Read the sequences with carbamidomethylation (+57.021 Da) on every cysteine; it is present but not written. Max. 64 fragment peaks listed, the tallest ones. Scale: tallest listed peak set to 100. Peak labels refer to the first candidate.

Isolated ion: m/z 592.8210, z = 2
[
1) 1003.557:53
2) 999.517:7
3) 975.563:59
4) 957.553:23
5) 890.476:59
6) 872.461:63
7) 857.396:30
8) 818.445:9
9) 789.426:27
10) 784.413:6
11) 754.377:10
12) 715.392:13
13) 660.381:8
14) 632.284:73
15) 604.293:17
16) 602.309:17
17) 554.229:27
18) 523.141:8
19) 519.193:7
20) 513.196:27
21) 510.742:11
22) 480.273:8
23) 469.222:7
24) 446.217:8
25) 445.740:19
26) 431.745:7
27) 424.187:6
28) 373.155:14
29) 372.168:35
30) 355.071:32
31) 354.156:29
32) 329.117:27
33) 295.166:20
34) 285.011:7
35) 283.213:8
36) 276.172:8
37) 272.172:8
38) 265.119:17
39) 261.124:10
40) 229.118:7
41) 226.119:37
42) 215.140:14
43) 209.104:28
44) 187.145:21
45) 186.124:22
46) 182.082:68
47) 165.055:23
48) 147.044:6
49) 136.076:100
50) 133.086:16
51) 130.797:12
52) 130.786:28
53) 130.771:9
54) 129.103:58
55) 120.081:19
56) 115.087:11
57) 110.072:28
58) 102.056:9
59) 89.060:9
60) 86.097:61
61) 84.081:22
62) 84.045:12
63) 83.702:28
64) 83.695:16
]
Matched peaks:
m/z 182.082: y1
m/z 295.166: y2
m/z 999.517: y8
m/z 186.124: b2
m/z 660.381: b6
m/z 789.426: b7
m/z 890.476: b8
m/z 445.740: b8(2+)
m/z 1003.557: b9
m/z 872.461: b8-H2O
m/z 975.563: a9
m/z 84.045: Imm-E-H2O
m/z 84.081: Imm-K-NH3
m/z 86.097: Imm-L/I
m/z 102.056: Imm-E
m/z 120.081: Imm-F
m/z 136.076: Imm-Y
Likeliest peptide: GKFKQAETLY
How sure: near certain
Mods: none | Formula: C55H85N13O16 | Theoretical neutral mass: 1183.6237 Da | Intensity explained: 42% | Bond coverage: 5 of 9 | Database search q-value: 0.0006 | Protein's organism: Homo sapiens | Stretches of unproven order: G1-K2, F3-A6
Probable second peptide in the scan: HAYPYPQM(ox)Y, charge 2, m/z 593.26; its peaks: b2 209.104, y2 329.117, b3 372.168, b4 469.222, y4 554.229, b5 632.284, b7 857.396

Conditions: Species sampled: Homo sapiens. Conditions of this sample: strain: Fibro-iPSC; material: cells; treatment: interferon gamma; dose: 40 ng/mL; time: 72 hours; extract: MHC class I immunoprecipitation (W6/32). Keep in mind that nobody digested this sample with a protease before measuring it. For these measurements the instrument was Q Exactive HF.